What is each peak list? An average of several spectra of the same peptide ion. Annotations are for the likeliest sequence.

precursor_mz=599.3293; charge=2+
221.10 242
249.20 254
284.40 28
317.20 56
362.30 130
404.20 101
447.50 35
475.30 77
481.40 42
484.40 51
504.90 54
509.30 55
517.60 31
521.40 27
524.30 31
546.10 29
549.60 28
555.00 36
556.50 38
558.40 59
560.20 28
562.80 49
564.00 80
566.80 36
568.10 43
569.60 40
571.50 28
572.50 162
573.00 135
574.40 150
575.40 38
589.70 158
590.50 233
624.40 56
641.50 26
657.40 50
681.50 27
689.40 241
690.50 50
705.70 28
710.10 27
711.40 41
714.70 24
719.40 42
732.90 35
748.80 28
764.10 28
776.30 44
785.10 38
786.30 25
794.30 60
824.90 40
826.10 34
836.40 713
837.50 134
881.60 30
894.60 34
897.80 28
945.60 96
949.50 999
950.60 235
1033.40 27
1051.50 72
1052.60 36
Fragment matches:
221.10: a2
249.20: b2
317.20: y3
362.30: b3
404.20: y4
475.30: y9 2+
509.30: b4
574.40: y6
575.40: y6 13C
590.50: parent-H2O 2+
624.40: b5
689.40: y7
690.50: y7 13C
776.30: b7-H2O
836.40: y8
837.50: y8 13C
949.50: y9
950.60: y9 13C
1051.50: b10
1052.60: b10 13C
Matches:
* TFIFDGISAVK, 99%
Formula: C57H88N12O16
Calculated mass: 1196.6441 Da
Intensity explained: 66%
Backbone bonds with an ion: 7 of 10
Protein: Putative aminodeoxychorismate synthase (SPBP8B7.29, O94277)
Residues: 122-132

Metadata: Organism(s): Schizosaccharomyces pombe. Fragmented using CID. Fragment tolerance: 0.5 m/z.